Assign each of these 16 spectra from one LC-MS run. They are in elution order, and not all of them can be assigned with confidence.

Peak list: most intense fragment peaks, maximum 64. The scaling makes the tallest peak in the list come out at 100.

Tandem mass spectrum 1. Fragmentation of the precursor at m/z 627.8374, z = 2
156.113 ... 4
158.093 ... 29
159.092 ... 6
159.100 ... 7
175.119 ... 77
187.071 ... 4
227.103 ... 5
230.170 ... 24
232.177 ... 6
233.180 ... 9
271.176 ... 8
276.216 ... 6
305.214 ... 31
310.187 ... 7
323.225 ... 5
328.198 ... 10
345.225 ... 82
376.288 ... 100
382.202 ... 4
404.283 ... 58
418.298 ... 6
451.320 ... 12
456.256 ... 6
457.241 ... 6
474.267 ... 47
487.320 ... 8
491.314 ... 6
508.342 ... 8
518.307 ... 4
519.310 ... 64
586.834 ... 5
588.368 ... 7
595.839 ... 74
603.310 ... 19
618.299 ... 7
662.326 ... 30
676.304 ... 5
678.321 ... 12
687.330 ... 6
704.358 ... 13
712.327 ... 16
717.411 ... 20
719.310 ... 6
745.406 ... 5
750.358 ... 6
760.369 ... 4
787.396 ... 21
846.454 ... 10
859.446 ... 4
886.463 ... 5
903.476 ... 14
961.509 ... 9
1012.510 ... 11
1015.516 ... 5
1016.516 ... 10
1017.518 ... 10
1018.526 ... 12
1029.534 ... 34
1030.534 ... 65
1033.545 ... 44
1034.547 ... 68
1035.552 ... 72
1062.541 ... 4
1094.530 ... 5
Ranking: {"(tmtpro)-VM(ox)TEEGLR": 0.99}
Matched peaks:
y1-NH3: 158.093
y1: 175.119
y2-NH3: 271.176
whole tag: 305.214
y3-NH3: 328.198
y3: 345.225
a1: 376.288
b1: 404.283
y4-H2O: 456.256
y4-NH3: 457.241
y4: 474.267
b2-CH4SO: 487.320
b3-CH4SO: 588.368
precursor-CH4SO++: 595.839
y5: 603.310
y6-NH3: 687.330
y6: 704.358
b4-CH4SO: 717.411
y7-CH4SO: 787.396
b5-CH4SO: 846.454
b6-CH4SO: 903.476
b7-H2O: 1062.541

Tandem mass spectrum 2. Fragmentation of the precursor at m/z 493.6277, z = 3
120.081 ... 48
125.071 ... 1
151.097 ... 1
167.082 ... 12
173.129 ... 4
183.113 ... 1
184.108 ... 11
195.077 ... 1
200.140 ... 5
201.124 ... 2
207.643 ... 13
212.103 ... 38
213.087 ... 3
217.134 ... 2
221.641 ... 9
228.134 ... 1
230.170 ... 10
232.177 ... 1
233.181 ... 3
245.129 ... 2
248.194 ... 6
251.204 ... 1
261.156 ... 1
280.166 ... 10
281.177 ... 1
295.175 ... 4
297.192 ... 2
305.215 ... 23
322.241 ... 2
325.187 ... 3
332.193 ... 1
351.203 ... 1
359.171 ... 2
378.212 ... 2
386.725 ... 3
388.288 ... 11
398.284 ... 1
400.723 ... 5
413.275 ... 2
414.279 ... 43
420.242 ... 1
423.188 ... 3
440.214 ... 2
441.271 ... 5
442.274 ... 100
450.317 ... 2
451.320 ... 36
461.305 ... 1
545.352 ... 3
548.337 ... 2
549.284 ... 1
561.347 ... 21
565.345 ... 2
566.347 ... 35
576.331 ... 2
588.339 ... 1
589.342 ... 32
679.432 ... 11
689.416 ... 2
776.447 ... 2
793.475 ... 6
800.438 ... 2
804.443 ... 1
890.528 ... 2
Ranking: {"(tmtpro)-HFPNIDK(tmtpro)": 0.99}
Matched peaks:
imm. F: 120.081
int. PN-CO: 184.108
int. NI-CO: 200.140
int. PN: 212.103
int. FP-CO: 217.134
b1++: 221.641
int. NI: 228.134
int. FP: 245.129
b2++: 295.175
whole tag: 305.215
int. PNI: 325.187
int. FPN: 359.171
b4++: 400.723
a1: 414.279
int. PNID: 440.214
b1: 442.274
y1: 451.320
y2-H2O: 548.337
a2: 561.347
y2: 566.347
b2: 589.342
y3: 679.432
y4-NH3: 776.447
y4: 793.475
b4: 800.438
y5: 890.528

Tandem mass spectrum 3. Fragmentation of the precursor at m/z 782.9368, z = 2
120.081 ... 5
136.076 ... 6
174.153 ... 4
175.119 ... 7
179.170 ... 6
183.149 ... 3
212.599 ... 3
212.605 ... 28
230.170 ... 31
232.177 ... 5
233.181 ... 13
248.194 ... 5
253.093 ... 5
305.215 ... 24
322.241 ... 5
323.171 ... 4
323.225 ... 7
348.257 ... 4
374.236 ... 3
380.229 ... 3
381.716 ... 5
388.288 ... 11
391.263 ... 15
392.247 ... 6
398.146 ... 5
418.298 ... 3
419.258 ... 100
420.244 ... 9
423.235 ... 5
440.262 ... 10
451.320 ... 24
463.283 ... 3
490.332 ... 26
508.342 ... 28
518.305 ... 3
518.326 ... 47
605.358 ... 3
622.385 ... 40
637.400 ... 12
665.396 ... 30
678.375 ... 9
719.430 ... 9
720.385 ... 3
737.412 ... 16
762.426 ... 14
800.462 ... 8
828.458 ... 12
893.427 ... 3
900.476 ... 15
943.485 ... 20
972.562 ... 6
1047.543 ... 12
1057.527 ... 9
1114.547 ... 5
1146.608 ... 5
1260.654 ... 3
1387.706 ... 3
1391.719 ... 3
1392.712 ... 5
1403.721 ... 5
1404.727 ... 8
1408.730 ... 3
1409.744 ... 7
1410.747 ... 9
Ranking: {"(tmtpro)-NVFYDNGK(tmtpro)": 0.99}
Matched peaks:
imm. F: 120.081
imm. Y: 136.076
whole tag: 305.215
a1: 391.263
b1: 419.258
y1: 451.320
a2: 490.332
y2: 508.342
b2: 518.326
y3-NH3: 605.358
y3: 622.385
a3: 637.400
b3: 665.396
y4-NH3: 720.385
y4: 737.412
a4: 800.462
b4: 828.458
y5: 900.476
b5: 943.485
y6: 1047.543
b6: 1057.527
b7: 1114.547
y7: 1146.608

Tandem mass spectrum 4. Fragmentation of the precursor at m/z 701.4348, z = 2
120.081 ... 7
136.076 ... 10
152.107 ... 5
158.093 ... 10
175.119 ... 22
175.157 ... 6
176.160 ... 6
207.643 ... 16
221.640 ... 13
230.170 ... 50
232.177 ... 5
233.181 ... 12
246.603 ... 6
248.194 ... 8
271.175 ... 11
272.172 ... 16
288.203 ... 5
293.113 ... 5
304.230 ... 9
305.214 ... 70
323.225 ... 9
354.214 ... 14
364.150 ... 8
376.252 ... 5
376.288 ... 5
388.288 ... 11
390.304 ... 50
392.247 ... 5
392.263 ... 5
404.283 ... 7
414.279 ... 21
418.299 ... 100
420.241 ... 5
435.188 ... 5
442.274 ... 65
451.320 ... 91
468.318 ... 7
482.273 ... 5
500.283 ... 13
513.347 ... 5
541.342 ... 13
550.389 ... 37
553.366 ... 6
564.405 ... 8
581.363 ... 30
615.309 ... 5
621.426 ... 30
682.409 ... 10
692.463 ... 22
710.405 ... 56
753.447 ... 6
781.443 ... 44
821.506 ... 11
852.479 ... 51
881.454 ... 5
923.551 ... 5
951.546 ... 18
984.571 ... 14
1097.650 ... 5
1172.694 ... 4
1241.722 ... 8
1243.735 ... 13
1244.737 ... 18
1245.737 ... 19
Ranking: {"(tmtpro)-LYEAAVK(tmtpro)": 0.90}
Matched peaks:
imm. Y: 136.076
int. YE: 293.113
whole tag: 305.214
int. YEA: 364.150
a1: 390.304
b1: 418.299
int. YEAA: 435.188
y1: 451.320
y2: 550.389
a2: 553.366
b2: 581.363
y3: 621.426
a3: 682.409
y4: 692.463
b3: 710.405
a4: 753.447
b4: 781.443
y5: 821.506
b5: 852.479
a6: 923.551
b6: 951.546
y6: 984.571

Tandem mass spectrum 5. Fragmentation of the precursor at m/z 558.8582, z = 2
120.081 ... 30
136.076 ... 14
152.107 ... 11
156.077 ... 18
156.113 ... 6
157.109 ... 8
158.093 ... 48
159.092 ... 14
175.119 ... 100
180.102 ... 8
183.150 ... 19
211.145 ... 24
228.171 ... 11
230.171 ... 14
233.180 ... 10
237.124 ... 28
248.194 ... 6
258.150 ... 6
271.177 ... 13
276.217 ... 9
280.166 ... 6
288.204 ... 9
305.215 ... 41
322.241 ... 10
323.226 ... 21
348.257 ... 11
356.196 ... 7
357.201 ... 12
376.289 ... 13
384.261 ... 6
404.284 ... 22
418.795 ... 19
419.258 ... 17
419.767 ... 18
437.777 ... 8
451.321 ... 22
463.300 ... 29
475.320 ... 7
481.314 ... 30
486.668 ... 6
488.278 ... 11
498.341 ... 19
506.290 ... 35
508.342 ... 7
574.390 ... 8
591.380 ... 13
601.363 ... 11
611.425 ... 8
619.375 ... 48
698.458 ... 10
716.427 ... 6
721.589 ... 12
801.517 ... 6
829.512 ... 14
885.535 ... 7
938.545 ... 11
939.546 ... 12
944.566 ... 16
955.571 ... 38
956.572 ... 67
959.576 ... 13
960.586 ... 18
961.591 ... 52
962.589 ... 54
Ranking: {"(tmtpro)-GGSLPLLR": 0.90}
Matched peaks:
y1-H2O: 157.109
y1-NH3: 158.093
y1: 175.119
y2-NH3: 271.177
y2: 288.204
whole tag: 305.215
y3-NH3: 384.261
b2: 419.258
y4-NH3: 481.314
b3-H2O: 488.278
y4: 498.341
b3: 506.290
a4: 591.380
b4-H2O: 601.363
y5: 611.425
b4: 619.375
y6: 698.458
b5: 716.427
a6: 801.517
b6: 829.512

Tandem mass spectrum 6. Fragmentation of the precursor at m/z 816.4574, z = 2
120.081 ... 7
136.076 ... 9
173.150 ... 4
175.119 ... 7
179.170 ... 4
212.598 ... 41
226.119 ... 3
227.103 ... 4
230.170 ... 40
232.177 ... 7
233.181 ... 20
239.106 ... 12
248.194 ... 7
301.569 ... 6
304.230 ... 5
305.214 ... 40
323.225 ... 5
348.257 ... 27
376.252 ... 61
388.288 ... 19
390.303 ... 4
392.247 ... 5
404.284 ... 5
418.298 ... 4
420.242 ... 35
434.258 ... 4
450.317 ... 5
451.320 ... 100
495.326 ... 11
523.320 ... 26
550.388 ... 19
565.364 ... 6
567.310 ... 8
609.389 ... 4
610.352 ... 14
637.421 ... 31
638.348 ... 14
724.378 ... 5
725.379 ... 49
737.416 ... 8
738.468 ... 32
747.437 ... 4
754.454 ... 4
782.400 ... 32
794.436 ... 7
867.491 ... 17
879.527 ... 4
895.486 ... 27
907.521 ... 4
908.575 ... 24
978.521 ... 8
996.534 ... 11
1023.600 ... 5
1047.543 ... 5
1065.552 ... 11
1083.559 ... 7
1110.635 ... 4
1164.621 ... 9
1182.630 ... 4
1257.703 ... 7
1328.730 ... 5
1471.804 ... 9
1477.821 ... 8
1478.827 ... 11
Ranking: {"(tmtpro)-DFAVGIC(cam)NK(tmtpro)": 0.95}
Matched peaks:
imm. F: 120.081
whole tag: 305.214
a1: 392.247
b1: 420.242
y1: 451.320
y2: 565.364
b2: 567.310
a3: 610.352
b3: 638.348
b4: 737.416
b5: 794.436
a6: 879.527
b6: 907.521

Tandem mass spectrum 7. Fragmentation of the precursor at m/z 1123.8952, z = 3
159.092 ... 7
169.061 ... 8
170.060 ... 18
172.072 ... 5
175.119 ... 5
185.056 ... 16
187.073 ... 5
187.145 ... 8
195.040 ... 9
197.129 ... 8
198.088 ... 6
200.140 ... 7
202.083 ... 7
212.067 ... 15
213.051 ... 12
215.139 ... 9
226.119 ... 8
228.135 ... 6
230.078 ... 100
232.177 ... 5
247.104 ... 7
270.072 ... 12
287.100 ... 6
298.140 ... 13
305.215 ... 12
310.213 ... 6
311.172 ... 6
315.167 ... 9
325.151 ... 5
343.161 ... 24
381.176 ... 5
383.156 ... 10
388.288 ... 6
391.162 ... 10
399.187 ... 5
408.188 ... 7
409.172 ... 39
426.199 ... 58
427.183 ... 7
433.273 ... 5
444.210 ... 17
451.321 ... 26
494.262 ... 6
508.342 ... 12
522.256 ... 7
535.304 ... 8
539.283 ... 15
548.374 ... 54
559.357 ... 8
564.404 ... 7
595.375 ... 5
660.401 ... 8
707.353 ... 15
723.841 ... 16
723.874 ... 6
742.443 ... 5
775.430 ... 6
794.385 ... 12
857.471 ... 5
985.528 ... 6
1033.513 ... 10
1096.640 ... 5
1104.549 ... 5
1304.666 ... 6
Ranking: {"(tmtpro)-TEGDSPAAALSPQM(ox)HQESVQQDFSGK(tmtpro)": 0.90}
Matched peaks:
whole tag: 305.215
y1: 451.321
y2: 508.342
b2: 535.304
y3: 595.375
b4: 707.353
y4: 742.443
b5: 794.385
y5: 857.471
y6: 985.528
b8: 1033.513
b9: 1104.549
b11: 1304.666

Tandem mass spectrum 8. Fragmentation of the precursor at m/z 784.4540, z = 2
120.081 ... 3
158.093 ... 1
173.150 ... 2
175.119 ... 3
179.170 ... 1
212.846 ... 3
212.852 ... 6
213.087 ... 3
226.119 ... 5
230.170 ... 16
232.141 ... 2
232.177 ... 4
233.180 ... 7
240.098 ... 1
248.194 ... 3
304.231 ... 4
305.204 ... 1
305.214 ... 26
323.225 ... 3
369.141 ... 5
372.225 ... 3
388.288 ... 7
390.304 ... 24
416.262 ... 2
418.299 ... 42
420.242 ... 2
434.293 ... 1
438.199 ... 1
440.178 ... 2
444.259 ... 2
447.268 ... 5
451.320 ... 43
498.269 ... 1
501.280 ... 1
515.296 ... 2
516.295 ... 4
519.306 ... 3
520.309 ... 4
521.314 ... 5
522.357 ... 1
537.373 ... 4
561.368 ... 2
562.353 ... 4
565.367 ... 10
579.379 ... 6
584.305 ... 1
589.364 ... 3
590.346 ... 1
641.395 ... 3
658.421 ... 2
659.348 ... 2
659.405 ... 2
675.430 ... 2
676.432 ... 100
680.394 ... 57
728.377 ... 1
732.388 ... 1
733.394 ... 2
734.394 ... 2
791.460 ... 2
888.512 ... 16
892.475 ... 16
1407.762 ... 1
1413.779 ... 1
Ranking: {"(tmtpro)-LFDPDPQK(tmtpro)": 0.98}
Matched peaks:
imm. F: 120.081
int. DP: 213.087
int. PQ: 226.119
whole tag: 305.214
a1: 390.304
b1: 418.299
y1-NH3: 434.293
int. PDPQ: 438.199
y1: 451.320
a2: 537.373
y2-H2O: 561.368
y2-NH3: 562.353
b2: 565.367
y2: 579.379
y3-H2O: 658.421
y3-NH3: 659.405
y3: 676.432
b3: 680.394
y4: 791.460
y5: 888.512
b5: 892.475

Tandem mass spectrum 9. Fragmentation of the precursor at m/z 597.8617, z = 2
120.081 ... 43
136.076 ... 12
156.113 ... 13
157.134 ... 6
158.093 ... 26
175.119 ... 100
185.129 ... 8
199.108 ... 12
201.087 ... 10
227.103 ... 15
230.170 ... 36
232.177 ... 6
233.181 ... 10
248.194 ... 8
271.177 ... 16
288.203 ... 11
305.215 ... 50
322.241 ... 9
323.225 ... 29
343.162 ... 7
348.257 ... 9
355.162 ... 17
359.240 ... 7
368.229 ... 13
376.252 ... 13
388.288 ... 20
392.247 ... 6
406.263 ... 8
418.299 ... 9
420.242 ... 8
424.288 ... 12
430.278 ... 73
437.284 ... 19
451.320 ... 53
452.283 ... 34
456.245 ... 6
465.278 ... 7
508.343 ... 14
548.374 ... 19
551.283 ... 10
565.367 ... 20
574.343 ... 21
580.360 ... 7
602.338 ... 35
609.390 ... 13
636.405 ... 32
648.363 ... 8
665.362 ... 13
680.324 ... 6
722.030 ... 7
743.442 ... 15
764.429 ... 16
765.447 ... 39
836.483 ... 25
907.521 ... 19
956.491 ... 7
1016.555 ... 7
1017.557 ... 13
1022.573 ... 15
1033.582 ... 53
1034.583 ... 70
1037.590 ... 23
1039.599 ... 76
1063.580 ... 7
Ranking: {"(tmtpro)-FLAEAAIR": 0.95}
Matched peaks:
imm. F: 120.081
y1-NH3: 158.093
y1: 175.119
y2-NH3: 271.177
y2: 288.203
whole tag: 305.215
int. AEAA: 343.162
y3: 359.240
a1: 424.288
y4: 430.278
b1: 452.283
b2: 565.367
b3: 636.405
y7: 743.442
b4: 765.447
b5: 836.483
b6: 907.521

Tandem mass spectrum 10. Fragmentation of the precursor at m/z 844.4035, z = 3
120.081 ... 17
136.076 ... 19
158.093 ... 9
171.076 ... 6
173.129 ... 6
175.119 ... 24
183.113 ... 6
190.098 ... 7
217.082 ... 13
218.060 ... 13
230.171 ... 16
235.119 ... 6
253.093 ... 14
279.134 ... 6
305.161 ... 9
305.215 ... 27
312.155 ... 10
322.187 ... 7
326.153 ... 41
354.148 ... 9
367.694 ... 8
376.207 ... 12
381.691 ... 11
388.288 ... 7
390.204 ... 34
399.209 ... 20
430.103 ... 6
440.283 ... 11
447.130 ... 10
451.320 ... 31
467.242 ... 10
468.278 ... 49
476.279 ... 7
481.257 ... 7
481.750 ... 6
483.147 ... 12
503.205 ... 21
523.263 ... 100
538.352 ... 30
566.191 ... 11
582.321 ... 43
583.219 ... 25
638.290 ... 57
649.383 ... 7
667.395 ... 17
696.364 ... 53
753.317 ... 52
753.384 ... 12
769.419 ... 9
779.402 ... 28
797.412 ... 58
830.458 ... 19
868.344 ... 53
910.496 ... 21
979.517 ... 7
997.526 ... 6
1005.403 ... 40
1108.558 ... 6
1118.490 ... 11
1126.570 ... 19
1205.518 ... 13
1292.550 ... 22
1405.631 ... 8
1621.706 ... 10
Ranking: {"(tmtpro)-YNNTISELSSLHDDDSNFR": 0.99}
Matched peaks:
imm. F: 120.081
imm. Y: 136.076
y1-NH3: 158.093
y1: 175.119
int. SE: 217.082
int. HD: 253.093
y2-NH3: 305.161
whole tag: 305.215
y2: 322.187
a1: 440.283
b1: 468.278
int. HDDD: 483.147
y8++: 503.205
y4: 523.263
b2: 582.321
y5: 638.290
b3: 696.364
y6: 753.317
a4: 769.419
b4-H2O: 779.402
b4: 797.412
y7: 868.344
b5: 910.496
b6-H2O: 979.517
b6: 997.526
y8: 1005.403
b7-H2O: 1108.558
y9: 1118.490
b7: 1126.570
y10: 1205.518
y11: 1292.550
y12: 1405.631
y14: 1621.706

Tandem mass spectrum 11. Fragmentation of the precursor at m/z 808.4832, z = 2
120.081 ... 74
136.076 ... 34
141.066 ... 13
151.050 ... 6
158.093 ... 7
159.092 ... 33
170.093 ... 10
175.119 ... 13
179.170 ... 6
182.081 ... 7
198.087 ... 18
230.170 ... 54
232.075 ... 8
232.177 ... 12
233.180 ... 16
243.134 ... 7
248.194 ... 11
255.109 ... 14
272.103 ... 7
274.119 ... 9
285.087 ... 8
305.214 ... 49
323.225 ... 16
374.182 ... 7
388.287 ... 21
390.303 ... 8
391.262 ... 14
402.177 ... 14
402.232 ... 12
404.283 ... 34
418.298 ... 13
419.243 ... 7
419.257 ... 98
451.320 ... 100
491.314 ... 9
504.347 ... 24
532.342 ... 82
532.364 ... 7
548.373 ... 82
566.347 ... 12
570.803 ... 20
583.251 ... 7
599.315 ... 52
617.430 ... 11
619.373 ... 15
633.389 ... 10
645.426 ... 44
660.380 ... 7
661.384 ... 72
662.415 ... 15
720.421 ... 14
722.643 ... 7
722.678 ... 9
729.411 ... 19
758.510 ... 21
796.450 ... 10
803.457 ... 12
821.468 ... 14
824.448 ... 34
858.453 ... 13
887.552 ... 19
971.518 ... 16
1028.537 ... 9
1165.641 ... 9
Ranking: {"(tmtpro)-NLLLEYDK(tmtpro)": 0.99}
Matched peaks:
imm. Y: 136.076
whole tag: 305.214
a1: 391.262
b1: 419.257
y1: 451.320
a2: 504.347
b2: 532.342
y2: 566.347
a3: 617.430
b3: 645.426
y3: 729.411
b4: 758.510
y4: 858.453
b5: 887.552
b7: 1165.641

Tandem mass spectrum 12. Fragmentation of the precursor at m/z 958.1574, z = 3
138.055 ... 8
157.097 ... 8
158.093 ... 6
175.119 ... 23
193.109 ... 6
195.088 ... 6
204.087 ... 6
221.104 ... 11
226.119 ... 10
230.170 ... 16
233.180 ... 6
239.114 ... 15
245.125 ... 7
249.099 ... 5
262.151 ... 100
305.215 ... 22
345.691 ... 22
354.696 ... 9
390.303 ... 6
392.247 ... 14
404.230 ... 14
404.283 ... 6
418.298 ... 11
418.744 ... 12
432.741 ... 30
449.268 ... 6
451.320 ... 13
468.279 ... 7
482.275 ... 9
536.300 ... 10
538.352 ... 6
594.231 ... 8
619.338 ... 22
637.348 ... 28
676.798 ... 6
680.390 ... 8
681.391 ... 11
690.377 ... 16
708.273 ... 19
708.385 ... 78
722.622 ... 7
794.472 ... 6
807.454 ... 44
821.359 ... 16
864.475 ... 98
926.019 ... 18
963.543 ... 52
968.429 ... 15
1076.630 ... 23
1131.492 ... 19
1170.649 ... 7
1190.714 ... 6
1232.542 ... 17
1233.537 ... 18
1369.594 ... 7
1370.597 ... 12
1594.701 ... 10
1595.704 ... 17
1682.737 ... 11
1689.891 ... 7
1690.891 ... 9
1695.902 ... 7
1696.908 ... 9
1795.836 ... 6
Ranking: {"(tmtpro)-LEM(ox)AVVLFMVPLC(cam)ITSYC(cam)YSR": 0.90}
Matched peaks:
y1-NH3: 158.093
y1: 175.119
y2-NH3: 245.125
y2: 262.151
whole tag: 305.215
a1: 390.303
b1: 418.298
b5: 864.475
b6: 963.543
b7: 1076.630

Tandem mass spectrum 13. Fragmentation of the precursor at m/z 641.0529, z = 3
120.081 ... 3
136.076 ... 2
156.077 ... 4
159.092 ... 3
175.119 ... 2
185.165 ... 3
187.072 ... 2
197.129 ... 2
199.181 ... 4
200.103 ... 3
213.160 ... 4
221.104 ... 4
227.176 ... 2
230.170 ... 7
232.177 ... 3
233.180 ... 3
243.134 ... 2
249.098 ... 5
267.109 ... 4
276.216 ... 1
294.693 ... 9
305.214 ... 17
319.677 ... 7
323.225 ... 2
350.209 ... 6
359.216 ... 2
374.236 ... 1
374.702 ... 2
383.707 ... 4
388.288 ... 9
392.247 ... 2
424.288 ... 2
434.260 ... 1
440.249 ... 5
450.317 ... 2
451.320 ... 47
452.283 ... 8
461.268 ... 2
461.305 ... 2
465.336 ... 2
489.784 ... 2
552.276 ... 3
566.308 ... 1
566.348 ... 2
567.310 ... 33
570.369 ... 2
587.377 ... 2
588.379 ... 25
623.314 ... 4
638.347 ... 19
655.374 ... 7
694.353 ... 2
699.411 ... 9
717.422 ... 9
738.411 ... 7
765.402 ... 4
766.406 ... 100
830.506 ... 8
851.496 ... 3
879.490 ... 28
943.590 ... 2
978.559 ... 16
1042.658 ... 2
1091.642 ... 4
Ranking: {"(tmtpro)-VGQQLM(ox)PLPSVK(tmtpro)": 0.50}
Matched peaks:
whole tag: 305.214
y1: 451.320
b2: 461.305
b4-H2O: 699.411
b4: 717.422
b5: 830.506
y7: 1091.642

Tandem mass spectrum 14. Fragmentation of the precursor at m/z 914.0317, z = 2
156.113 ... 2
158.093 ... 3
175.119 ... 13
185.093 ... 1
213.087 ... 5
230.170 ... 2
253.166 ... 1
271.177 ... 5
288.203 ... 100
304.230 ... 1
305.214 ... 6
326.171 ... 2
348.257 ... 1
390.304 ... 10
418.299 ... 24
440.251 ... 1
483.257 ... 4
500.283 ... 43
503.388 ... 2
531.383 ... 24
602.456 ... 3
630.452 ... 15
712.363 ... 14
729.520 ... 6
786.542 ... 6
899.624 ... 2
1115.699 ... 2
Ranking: {"(tmtpro)-LLVVGITDPDPDIR": 0.99}
Matched peaks:
y1-NH3: 158.093
y1: 175.119
int. DP-CO: 185.093
int. DP: 213.087
y2-NH3: 271.177
y2: 288.203
whole tag: 305.214
int. PDI: 326.171
a1: 390.304
b1: 418.299
y4-NH3: 483.257
y4: 500.283
a2: 503.388
b2: 531.383
a3: 602.456
b3: 630.452
y6: 712.363
b4: 729.520
b5: 786.542
b6: 899.624
b8: 1115.699

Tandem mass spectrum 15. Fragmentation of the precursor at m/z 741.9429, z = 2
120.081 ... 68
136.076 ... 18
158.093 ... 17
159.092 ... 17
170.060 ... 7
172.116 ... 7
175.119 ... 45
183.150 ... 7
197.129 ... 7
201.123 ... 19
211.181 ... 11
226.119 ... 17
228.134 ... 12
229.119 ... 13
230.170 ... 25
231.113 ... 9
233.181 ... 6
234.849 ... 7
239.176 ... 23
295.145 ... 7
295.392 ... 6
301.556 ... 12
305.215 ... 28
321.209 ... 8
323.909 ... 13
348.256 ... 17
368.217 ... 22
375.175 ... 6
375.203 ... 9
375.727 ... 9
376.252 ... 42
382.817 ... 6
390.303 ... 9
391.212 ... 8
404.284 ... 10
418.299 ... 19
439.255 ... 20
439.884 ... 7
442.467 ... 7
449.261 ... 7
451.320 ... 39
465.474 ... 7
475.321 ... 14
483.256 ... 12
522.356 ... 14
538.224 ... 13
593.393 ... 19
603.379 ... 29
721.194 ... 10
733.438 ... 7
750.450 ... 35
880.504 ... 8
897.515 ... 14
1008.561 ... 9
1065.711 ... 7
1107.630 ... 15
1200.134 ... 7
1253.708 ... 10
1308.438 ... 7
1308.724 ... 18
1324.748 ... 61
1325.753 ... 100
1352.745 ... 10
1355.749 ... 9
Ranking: {"(tmtpro)-AVQFFVQALR": 0.90}
Matched peaks:
imm. F: 120.081
y1-NH3: 158.093
y1: 175.119
whole tag: 305.215
a1: 348.256
int. VQF: 375.203
b1: 376.252
b2: 475.321
b3: 603.379
y6: 733.438
b4: 750.450
y7: 880.504
b5: 897.515
y8: 1008.561
y9: 1107.630

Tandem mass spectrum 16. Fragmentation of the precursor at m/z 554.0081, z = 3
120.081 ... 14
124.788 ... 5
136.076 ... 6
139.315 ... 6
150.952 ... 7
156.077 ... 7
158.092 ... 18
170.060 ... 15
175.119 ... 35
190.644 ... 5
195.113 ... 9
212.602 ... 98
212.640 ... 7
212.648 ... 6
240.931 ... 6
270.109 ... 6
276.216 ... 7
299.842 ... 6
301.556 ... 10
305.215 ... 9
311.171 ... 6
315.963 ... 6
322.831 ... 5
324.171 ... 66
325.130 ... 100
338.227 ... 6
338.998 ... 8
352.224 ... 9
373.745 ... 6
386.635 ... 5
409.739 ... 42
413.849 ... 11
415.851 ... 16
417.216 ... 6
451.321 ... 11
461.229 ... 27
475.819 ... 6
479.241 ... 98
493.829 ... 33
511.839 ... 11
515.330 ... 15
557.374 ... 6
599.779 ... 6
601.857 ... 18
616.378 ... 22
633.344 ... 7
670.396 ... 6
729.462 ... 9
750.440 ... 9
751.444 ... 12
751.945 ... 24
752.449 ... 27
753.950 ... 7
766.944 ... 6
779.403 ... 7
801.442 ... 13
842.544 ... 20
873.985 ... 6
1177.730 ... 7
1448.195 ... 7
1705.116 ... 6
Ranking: {"(tmtpro)-RLEDILTGLGLR": 0.99}
Matched peaks:
y1-NH3: 158.092
y1: 175.119
whole tag: 305.215
b3++: 352.224
b4++: 409.739
y5: 515.330
b2-NH3: 557.374
b8++: 601.857
y6: 616.378
y7: 729.462
b4-NH3: 801.442
y8: 842.544

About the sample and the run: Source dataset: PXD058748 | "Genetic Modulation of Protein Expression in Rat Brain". Sample origin: Rattus norvegicus. Sample conditions: material: whole brain. Protease used: trypsin. Mass spectrometer: Orbitrap Fusion. Fragmentation method: HCD.